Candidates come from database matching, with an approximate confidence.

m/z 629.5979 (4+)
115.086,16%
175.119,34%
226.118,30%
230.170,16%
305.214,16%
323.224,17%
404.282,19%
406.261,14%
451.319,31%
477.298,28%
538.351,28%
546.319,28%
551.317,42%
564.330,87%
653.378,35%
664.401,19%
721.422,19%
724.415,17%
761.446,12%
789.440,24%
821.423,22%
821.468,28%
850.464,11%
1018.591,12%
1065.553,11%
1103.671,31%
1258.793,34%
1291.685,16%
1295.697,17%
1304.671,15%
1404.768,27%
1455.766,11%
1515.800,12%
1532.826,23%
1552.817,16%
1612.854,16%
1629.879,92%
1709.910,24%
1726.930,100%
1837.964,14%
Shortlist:
1) (+304.21)-TASPQPPQLSNLRPPSHIDR (99%)
Modified residues: a TMTpro tag on the N-terminus | Theoretical neutral mass: 2514.3628 Da | Matched intensity: 58% | Protein match: Protein-lysine 6-oxidase (Lox, P28301) | Location: 140-159 | Measured neutral mass: 2514.362 Da | Order taken from the database: P4-Q5, S10-R13, P14-D19
Peak identities: 1726.930: y15; 1629.879: y14; 564.330: b3; 175.119: y1; 226.118: internal PQ; 546.319: b3-H2O; 477.298: b2; 1404.768: y12; 789.440: b5; 1709.910: y15-NH3; 1532.826: y13; 821.423: y7; 305.214: intact tag; 1612.854: y14-NH3; 1291.685: y11; 1837.964: y16-NH3; 406.261: b1; 1515.800: y13-NH3; 761.446: a5

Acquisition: Sample source (organism): Mus musculus. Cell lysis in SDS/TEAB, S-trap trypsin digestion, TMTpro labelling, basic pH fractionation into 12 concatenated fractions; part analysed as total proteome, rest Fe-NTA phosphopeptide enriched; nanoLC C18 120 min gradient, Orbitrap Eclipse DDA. Experimental condition: material: chondrocytes; extract: total protein (unenriched); fraction: 03. Digestion was done with trypsin.